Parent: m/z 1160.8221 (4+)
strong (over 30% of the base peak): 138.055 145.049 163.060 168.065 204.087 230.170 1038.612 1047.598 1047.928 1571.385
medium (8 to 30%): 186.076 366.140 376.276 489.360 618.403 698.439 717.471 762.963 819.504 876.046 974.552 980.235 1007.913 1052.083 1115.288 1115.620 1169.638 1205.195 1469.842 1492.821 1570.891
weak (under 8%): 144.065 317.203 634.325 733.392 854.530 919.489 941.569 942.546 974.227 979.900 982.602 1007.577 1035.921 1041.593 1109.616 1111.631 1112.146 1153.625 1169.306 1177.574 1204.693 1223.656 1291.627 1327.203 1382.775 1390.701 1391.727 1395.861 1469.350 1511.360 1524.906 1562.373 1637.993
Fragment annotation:
- ox HexNAc fragment, 138.055
- ox HexNAc fragment, 144.065
- ox HexNAc-2H2O, 168.065
- ox HexNAc-H2O, 186.076
- ox HexNAc, 204.087
- tag ion, 230.170
- b1, 317.203
- ox HexHexNAc, 366.140
- y1, 376.276
- y2, 489.360
- y3, 618.403
- y8++, 698.439
- y4, 717.471
- y9++, 762.963
- y10++, 819.504
- y5, 854.530
- y11++, 876.046
- y6, 941.569
- Y0+++, 979.900
- Y0+++ isotope, 980.235
- y13++, 982.602
- y7, 1038.612
- Y1+++, 1047.598
- Y1+++ isotope, 1047.928
- Y2+++, 1115.288
- Y2+++ isotope, 1115.620
- Y3+++, 1169.306
- Y3+++ isotope, 1169.638
- y17++, 1204.693
- y17++ isotope, 1205.195
- y8, 1395.861
- Y0++, 1469.350
- Y0++ isotope, 1469.842
- y9, 1524.906
- Y1++, 1570.891
- Y1++ isotope, 1571.385
- y10, 1637.993
Possible identities:
1. [TMT6plex]-SN[Glycan:HexNAc2Hex8]VSVEENVILEK[TMT6plex]PSHVELK[TMT6plex] (prob. 0.90)
Molecular formula: C186[13C]12H330N31[15N]3O90
Monoisotopic mass: 4639.2605 Da
Mass error: -0.3 ppm
Intensity explained: 76%
Backbone bonds with an ion: 14 of 19
Protein: Embigin (Emb, P21995)
Observed mass: 4639.259 Da
Order taken from the database: N2-V3, S4-E7, N8-V9

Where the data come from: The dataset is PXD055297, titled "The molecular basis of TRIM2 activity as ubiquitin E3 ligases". Species listed for the study: Homo sapiens and Mus musculus. Sample conditions: method: TMT isobaric labelling, high pH reversed-phase fractionation, nanoLC-MS/MS DDA; fraction: fraction 11. For digestion, trypsin was used. The fragmentation method was HCD.